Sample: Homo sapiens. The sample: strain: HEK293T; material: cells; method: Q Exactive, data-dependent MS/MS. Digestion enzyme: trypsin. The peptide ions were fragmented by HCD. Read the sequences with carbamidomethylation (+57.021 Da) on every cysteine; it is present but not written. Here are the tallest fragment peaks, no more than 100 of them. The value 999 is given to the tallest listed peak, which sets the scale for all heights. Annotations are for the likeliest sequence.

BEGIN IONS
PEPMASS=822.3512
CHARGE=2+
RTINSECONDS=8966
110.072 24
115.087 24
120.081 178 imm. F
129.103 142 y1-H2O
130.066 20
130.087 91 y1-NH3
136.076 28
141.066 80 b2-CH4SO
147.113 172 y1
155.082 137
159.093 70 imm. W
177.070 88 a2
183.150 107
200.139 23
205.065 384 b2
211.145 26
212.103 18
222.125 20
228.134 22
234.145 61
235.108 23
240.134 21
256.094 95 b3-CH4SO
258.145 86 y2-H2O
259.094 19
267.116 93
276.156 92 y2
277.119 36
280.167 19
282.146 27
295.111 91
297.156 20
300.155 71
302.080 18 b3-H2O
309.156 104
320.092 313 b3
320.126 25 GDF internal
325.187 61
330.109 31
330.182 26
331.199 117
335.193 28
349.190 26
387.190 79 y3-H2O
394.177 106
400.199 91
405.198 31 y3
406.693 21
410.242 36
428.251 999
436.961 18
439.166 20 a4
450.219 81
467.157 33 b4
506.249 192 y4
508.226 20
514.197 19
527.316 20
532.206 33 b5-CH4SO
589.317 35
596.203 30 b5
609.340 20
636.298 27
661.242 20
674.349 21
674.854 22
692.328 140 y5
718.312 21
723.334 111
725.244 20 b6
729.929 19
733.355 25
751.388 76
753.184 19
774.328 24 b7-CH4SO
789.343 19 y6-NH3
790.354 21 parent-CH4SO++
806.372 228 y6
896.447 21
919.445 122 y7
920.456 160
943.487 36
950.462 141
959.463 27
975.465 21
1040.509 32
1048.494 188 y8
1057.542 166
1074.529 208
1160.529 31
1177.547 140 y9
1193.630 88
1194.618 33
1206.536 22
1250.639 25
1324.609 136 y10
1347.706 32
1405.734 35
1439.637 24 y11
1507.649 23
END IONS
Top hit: M[Oxidation]GDFEEINWTEEK (near certain)
Modifications: oxidation on M1; Formula: C71H102N16O27S; Protein match: GON-4-like protein (GON4L, Q3T8J9); Position in protein: 1784-1796; Taxon: Homo sapiens; Residues whose order the peaks leave open: M1-G2